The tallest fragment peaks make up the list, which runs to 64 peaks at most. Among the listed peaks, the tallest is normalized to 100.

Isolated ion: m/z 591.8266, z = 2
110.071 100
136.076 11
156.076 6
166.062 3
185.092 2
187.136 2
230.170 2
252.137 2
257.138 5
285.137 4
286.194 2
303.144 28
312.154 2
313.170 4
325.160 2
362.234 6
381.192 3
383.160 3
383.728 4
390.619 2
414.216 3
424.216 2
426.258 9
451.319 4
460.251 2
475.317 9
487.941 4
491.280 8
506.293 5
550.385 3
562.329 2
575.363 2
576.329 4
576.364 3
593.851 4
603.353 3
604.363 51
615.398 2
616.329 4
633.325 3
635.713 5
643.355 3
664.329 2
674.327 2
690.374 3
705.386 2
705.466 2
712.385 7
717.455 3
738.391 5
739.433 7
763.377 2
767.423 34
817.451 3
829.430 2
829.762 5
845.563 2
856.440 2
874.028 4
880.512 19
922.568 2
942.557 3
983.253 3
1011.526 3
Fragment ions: imm. H = 110.071, b3 = 604.363, b4 = 767.423, y2 = 303.144, b5 = 880.512, imm. Y = 136.076, b2 = 475.317, a4 = 739.433, b1 = 362.234, a3 = 576.364
Best match: [TMTpro]-GLEYLHF
Match confidence: 80%

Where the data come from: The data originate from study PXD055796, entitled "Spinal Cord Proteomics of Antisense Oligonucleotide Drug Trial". The sample was obtained from Homo sapiens. The protease here was trypsin. Instrument: Orbitrap Astral, HCD.